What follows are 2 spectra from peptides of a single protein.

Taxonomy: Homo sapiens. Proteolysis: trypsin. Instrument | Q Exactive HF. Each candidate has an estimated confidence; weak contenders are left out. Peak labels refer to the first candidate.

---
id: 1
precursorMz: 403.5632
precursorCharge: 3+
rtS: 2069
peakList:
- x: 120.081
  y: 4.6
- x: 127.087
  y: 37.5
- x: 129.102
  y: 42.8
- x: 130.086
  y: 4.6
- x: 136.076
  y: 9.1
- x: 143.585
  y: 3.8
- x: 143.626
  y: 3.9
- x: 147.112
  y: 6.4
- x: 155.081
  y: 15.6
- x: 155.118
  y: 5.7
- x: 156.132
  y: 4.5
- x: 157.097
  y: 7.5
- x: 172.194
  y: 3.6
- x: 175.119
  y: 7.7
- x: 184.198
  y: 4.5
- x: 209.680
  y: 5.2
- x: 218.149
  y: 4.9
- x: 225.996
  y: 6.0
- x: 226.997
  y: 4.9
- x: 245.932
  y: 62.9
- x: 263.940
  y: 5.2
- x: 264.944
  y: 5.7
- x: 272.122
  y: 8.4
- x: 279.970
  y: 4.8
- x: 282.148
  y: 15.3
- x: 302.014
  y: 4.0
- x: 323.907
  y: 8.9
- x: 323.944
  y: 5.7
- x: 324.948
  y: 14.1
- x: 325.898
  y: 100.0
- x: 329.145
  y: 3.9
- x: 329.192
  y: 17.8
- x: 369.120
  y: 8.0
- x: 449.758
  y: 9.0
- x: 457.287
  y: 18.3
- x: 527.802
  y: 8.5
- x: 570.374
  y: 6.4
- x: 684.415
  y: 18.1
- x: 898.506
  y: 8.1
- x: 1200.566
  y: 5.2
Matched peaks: y1 +R = 175.119, y3 +GP = 329.192, y4 +K = 457.287, y5 +L = 570.374, y6 +N = 684.415, y8 +DV = 898.506, y8++ = 449.758, y10++ +GV = 527.802, b2 +GP = 155.081, a2 = 127.087, internal GVD = 272.122, internal DVN = 329.145
Top hit: GPGVDVNLKGPR
Estimated confidence: 0.99
Competing matches: none close

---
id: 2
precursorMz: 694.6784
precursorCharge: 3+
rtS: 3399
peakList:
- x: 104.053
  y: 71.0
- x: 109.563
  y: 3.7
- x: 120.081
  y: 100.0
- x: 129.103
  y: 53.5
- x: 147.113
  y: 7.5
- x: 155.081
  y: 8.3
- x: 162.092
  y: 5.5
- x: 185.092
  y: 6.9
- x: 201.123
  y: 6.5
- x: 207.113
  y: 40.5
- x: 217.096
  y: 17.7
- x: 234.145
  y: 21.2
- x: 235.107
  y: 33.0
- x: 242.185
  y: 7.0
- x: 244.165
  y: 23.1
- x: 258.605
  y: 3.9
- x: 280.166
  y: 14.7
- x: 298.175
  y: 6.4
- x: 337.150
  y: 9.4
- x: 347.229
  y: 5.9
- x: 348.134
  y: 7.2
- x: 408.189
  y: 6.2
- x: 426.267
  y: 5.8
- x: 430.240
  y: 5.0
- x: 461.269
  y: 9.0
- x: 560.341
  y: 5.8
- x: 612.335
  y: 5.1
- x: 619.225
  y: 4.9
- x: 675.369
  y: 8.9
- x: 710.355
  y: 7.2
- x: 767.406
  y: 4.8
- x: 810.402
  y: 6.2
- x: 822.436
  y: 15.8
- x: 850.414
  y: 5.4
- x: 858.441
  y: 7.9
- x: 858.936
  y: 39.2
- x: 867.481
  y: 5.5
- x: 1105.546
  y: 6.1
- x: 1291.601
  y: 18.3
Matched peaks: y1 +K = 147.113, y2 +S = 234.145, y3 +L = 347.229, y4 +N = 461.269, y5 +V = 560.341, y6 +D = 675.369, y7 +F = 822.436, y10 +GPE = 1105.546, y12 +GE = 1291.601, y13++ +K = 710.355, y15++ +SL = 810.402, y16++ +P = 858.936, b2 +FS = 235.107, y1-H2O = 129.103, y16-NH3++ = 850.414, b2-H2O = 217.096, b3-H2O = 348.134, a2 = 207.113, internal GP = 155.081, internal PS = 185.092, internal SL = 201.123, internal LK = 242.185, internal PSL-H2O = 280.166, internal PSL = 298.175, internal PSLK = 426.267, internal PSLKGE = 612.335, imm M = 104.053, imm F = 120.081
Top hit: FSMPSLKGEGPEFDVNLSK
Estimated confidence: 0.99
Competing matches: none close

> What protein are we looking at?
Neuroblast differentiation-associated protein AHNAK (AHNAK, Q09666).